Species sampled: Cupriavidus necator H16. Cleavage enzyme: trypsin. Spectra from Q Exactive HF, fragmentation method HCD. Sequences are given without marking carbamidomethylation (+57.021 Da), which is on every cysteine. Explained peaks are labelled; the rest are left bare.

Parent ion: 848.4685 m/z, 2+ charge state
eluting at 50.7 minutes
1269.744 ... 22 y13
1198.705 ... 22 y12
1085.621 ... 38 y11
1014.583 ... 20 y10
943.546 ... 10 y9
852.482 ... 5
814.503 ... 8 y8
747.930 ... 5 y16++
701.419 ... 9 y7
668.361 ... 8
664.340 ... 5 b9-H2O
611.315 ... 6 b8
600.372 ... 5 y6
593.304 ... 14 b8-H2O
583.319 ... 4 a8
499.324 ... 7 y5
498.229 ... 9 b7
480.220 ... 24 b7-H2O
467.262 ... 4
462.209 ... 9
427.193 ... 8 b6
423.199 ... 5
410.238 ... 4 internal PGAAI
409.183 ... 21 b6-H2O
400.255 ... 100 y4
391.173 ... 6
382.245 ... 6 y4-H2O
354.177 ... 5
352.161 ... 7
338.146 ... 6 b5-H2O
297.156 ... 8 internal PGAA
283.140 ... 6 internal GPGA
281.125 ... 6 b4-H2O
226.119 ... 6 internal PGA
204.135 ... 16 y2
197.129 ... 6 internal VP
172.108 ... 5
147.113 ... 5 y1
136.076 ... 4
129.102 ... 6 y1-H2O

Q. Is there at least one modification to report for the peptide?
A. None.

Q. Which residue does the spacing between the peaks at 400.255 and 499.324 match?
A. gap=99.069; residue=valine (V); residue mass=99.068

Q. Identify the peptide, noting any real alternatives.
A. GSGPGAAIAAELTTVPVGK, probability 99%

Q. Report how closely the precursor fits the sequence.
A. The expected m/z is 848.4674, making the error +1.3 ppm.

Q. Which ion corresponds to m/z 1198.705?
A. Assignment for m/z 1198.705: y12, i.e. the last 12 residues (IAAELTTVPVGK), charge 1+.